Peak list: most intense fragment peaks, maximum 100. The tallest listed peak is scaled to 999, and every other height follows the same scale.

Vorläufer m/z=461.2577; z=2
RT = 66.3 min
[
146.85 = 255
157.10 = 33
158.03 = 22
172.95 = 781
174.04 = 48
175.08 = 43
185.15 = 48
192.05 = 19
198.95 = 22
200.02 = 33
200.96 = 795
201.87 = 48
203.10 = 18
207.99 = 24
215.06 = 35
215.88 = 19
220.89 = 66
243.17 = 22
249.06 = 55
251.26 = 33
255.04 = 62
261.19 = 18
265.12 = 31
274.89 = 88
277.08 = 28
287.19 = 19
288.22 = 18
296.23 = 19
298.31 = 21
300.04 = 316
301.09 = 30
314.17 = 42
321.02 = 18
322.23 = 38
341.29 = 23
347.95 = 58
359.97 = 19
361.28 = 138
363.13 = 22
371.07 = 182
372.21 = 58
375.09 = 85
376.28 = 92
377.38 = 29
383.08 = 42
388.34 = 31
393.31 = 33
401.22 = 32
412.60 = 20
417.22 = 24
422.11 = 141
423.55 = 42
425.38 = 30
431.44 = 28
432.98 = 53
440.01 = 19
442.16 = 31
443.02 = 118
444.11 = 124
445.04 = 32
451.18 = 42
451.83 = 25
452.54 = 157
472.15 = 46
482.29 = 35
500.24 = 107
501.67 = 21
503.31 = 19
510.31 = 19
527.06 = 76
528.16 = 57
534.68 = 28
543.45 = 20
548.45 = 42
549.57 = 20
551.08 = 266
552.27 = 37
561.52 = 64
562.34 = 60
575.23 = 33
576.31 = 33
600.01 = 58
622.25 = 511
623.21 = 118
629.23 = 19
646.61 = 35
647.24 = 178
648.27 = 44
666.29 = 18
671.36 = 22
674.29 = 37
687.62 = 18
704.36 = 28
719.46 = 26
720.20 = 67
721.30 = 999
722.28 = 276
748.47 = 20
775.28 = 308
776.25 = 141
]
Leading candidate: SIVAEFKQ (confidence 99%)
Modifications: none; Formula: C42H68N10O13; Calculated monoisotopic mass: 920.4967 Da; Precursor error: +4.5 ppm; Share of listed intensity explained: 65%; Backbone bonds with an ion: 6 of 7; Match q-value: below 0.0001; Source protein: Acyl-CoA thioester hydrolase YbgC (ybgC, P0A8Z5); Position in protein: 127-134; Organism: Escherichia coli; Neutral mass: 920.501 Da; Order taken from the database: S1-I2
Fragment annotation:
y1 146.85
a2 172.95
b2 200.96
y2 274.89
b3 300.04
y6^2+ 361.28
b4 371.07
b4 13C 372.21
y3 422.11
b5 500.24
y4 551.08
y4 13C 552.27
y5 622.25
y5 13C 623.21
b6 647.24
b6 13C 648.27
y6 721.30
y6 13C 722.28
b7 775.28
b7 13C 776.25

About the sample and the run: The sample material stems from Escherichia coli. Proteolysis: trypsin. Instrument = LTQ Orbitrap Elite; fragmentation = CID. MS2 resolution: low (0.5 m/z tolerance).